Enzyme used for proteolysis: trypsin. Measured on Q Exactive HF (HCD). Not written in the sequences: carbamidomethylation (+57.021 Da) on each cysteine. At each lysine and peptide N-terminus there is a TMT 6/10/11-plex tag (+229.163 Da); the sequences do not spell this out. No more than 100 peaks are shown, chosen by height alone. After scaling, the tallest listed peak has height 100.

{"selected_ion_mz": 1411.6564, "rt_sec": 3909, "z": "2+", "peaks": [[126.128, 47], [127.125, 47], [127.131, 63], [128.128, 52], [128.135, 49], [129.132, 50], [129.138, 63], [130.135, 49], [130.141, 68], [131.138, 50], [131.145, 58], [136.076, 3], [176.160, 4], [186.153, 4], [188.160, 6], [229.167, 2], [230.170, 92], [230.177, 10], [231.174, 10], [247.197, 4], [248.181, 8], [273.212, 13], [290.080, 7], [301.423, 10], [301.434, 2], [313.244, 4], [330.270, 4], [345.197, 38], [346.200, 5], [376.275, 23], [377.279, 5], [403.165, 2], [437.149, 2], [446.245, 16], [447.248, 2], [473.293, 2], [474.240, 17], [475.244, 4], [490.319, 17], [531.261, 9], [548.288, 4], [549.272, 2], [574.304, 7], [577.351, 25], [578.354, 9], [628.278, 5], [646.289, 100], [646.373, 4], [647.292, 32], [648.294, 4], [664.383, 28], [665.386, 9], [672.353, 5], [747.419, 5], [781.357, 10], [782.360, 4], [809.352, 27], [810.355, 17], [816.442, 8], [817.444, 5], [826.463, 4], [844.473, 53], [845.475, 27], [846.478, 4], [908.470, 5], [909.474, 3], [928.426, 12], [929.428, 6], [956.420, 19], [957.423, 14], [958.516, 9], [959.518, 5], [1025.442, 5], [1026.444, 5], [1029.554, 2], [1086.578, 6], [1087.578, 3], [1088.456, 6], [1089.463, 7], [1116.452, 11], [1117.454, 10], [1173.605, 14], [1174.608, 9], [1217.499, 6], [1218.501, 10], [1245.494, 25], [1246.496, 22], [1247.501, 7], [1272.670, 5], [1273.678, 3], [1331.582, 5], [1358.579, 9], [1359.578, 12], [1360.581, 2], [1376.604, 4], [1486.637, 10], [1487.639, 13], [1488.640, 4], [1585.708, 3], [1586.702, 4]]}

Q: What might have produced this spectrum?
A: DEGDYFCELQVSGANPM(ox)SSNK (99%)

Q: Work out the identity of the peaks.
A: y1+ = 376.275, y2+ = 490.319, y3+ = 577.351, y4+ = 664.383, y6+ = 908.470, b1+ = 345.197, b2+ = 474.240, b3+ = 531.261, b4+ = 646.289, b5+ = 809.352, b6+ = 956.420, b7+ = 1116.452, b8+ = 1245.494, b9+ = 1358.579, b10+ = 1486.637, b11+ = 1585.708, y2-NH3+ = 473.293, y4-H2O+ = 646.373, y5-CH4SO+ = 747.419, y6-CH4SO+ = 844.473, y7-CH4SO+ = 958.516, y8-CH4SO+ = 1029.554, y9-CH4SO+ = 1086.578, y10-CH4SO+ = 1173.605, y11-CH4SO+ = 1272.670, b4-H2O+ = 628.278, a2+ = 446.245, a5+ = 781.357, a6+ = 928.426, a7+ = 1088.456, a8+ = 1217.499, internal-CE = 290.080, internal-CEL = 403.165, internal-FCE = 437.149, imm Y = 136.076, cleaved tag = 230.170, tag reporter = 126.128, tag reporter = 127.125, tag reporter = 127.131, tag reporter = 128.128, tag reporter = 128.135, tag reporter = 129.132, tag reporter = 129.138, tag reporter = 130.135, tag reporter = 130.141, tag reporter = 131.138, tag reporter = 131.145, cleaved tag iso1 = 231.174, b1+ iso1 = 346.200, y1+ iso1 = 377.279, a2+ iso1 = 447.248, b2+ iso1 = 475.244, y3+ iso1 = 578.354, b4+ iso1 = 647.292, b4+ iso2 = 648.294, y4+ iso1 = 665.386, a5+ iso1 = 782.360, b5+ iso1 = 810.355, y6-CH4SO+ iso1 = 845.475, y6-CH4SO+ iso2 = 846.478, y6+ iso1 = 909.474, a6+ iso1 = 929.428, b6+ iso1 = 957.423, y7-CH4SO+ iso1 = 959.518, y9-CH4SO+ iso1 = 1087.578, a7+ iso1 = 1089.463, b7+ iso1 = 1117.454, y10-CH4SO+ iso1 = 1174.608, b8+ iso1 = 1246.496, b8+ iso2 = 1247.501, y11-CH4SO+ iso1 = 1273.678, b9+ iso1 = 1359.578, b9+ iso2 = 1360.581, b10+ iso1 = 1487.639, b10+ iso2 = 1488.640, b11+ iso1 = 1586.702

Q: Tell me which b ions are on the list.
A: b1, b2, b3, b4, b5, b6, b7, b8, b9, b10 and b11.

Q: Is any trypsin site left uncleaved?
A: No missed sites.

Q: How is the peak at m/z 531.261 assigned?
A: m/z 531.261 = b3+; the first 3 residues (DEG), charge 1+.

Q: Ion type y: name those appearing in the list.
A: y1, y2, y3, y4 and y6.